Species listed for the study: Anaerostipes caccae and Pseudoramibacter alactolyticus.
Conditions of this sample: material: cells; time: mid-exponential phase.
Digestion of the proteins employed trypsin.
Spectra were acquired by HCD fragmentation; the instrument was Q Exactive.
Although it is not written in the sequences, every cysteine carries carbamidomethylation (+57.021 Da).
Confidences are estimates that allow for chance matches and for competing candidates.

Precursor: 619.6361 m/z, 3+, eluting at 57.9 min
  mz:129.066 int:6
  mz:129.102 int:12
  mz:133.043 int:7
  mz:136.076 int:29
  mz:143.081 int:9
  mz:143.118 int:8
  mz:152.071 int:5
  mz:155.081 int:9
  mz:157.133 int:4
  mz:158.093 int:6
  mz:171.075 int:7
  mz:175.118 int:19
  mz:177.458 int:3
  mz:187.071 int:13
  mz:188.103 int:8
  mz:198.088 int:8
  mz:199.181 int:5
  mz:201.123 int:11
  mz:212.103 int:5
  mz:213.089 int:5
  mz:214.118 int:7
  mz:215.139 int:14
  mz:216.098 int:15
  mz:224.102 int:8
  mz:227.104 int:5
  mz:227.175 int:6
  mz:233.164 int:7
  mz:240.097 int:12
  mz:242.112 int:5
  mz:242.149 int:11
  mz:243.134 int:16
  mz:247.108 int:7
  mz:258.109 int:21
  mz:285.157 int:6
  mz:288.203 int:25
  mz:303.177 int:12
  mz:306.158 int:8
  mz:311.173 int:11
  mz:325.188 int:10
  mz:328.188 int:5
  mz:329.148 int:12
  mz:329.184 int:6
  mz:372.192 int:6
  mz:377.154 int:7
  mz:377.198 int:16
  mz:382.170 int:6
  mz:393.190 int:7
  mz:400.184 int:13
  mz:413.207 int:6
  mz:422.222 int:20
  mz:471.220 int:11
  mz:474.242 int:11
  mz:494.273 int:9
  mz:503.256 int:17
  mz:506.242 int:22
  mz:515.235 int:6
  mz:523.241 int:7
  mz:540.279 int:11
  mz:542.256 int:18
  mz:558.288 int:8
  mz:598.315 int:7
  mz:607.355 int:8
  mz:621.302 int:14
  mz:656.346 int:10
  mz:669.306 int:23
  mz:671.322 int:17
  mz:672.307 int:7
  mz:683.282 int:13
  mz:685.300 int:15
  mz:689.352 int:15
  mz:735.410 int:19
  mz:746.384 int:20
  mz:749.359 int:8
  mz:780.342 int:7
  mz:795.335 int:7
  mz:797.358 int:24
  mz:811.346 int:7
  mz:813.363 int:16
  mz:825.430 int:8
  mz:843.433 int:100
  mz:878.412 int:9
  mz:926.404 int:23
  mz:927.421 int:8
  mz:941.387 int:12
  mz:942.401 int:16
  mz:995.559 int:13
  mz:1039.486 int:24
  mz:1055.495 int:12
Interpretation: NTIQTM[Oxidation]ILEQYEAMR
Assignment confidence: 99%
Alternatives: -
Formula: C78H129N21O27S2
Share of listed intensity explained: 27%
Backbone bonds with an ion: 11 of 14
Source protein: Putative septation protein SpoVG (spoVG, B0MG59)
Precursor neutral mass: 1855.886 Da
Order taken from the database: N1-T2, Q4-T5, M6-I7
Matched peaks:
y1: 175.12
y2: 306.16
y3: 377.20
y4: 506.24
y5: 669.31
y6: 797.36
y7: 926.40
y8: 1039.49
b2: 216.10
b3: 329.18
b5: 558.29
y1-NH3: 158.09
y6-NH3: 780.34
b2-H2O: 198.09
b3-H2O: 311.17
b5-H2O: 540.28
a2: 188.10
internal M[Oxidation]ILE: 503.26
Imm-Y: 136.08